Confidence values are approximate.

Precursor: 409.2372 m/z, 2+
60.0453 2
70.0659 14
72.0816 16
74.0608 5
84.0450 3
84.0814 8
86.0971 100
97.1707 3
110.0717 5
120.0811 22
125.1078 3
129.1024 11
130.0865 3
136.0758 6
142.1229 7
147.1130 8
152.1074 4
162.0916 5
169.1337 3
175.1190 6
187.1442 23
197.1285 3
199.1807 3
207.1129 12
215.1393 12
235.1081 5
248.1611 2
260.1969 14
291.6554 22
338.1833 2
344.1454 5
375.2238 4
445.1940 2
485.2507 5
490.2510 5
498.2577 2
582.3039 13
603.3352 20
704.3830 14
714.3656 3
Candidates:
#1 LTIDDLK - high, 98%
Modifications: none
Elemental formula: C36H64N8O13
Theoretical neutral mass: 816.4593 Da
Precursor mass error: +0.7 ppm
Share of listed intensity explained: 59%
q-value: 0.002
Precursor neutral mass: 816.460 Da
Fragment matches: 147.11 is y_1+, 260.20 is y_2+, 375.22 is y_3+, 490.25 is y_4+, 603.34 is y_5+, 704.38 is y_6+, 215.14 is b_2+, 129.10 is y_1-H2O+, 130.09 is y_1-NH3+, 197.13 is b_2-H2O+, 187.14 is a_2+, 344.15 is int IDD, 445.19 is int TIDD, 74.06 is immonium T, 84.08 is immonium K-NH3, 86.10 is immonium L/I

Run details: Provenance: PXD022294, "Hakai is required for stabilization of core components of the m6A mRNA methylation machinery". The sample under study is from Drosophila melanogaster. The sample: strain: S2R+; material: cells; genotype: control knockdown (lacZ dsRNA). Protease used: trypsin. Data were collected with HCD fragmentation on Q Exactive Plus.